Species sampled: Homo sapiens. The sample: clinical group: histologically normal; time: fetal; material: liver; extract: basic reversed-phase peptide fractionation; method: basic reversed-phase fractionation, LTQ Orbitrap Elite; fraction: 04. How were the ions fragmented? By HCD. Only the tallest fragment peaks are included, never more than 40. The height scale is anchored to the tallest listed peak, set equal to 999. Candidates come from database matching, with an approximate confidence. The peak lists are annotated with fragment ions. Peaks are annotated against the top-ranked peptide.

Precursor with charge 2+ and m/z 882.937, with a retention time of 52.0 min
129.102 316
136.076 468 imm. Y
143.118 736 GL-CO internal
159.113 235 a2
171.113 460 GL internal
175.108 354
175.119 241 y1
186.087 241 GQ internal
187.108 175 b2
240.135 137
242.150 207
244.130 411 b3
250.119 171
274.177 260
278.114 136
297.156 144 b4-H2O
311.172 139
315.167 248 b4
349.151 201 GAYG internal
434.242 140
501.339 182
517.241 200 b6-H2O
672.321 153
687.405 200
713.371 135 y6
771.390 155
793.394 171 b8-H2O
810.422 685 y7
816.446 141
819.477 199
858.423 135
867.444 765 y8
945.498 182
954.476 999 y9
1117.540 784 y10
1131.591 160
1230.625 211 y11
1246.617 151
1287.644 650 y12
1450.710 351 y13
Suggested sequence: SVGAYGLYSGPPGQQQR
Conf.: secure
Mods: none; Protein: IQ motif and SEC7 domain-containing protein 1 (IQSEC1, Q6DN90); Species: Homo sapiens; Precursor neutral mass: 1763.859 Da